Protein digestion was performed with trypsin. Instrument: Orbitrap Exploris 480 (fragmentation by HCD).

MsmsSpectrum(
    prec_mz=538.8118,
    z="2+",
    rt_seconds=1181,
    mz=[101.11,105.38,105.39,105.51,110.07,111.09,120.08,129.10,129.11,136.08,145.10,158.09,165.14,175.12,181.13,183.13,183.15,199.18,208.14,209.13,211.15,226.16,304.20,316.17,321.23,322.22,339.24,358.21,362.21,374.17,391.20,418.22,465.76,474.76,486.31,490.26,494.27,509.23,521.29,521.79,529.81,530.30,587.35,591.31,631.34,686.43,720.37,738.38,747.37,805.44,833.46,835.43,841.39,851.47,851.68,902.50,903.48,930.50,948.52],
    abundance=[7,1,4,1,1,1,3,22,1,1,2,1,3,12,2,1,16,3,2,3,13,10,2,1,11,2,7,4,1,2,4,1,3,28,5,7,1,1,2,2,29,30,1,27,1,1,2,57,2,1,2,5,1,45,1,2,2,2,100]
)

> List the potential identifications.
KPLFTVSER (very strong, 99%)

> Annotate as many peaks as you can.
175.12: y1, 391.20: y3, 490.26: y4, 591.31: y5, 738.38: y6, 851.47: y7, 948.52: y8, 474.76: y8^2, 226.16: b2, 339.24: b3, 486.31: b4, 587.35: b5, 686.43: b6, 902.50: b8, 158.09: y1-NH3, 374.17: y3-NH3, 720.37: y6-H2O, 833.46: y7-H2O, 930.50: y8-H2O, 465.76: y8-H2O^2, 208.14: b2-H2O, 209.13: b2-NH3, 321.23: b3-H2O, 322.22: b3-NH3, 101.11: a1, 529.81: p-H2O^2, 530.30: p-NH3^2, 183.15: int(PL-CO), 211.15: int(PL), 358.21: int(PLF), 362.21: int(LFT), 120.08: immonium F, 129.11: immonium R

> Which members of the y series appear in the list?
y1, y3, y4, y5, y6, y7 and y8.

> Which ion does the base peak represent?
m/z 948.52: y8, the last 8 residues (PLFTVSER), charge 1+.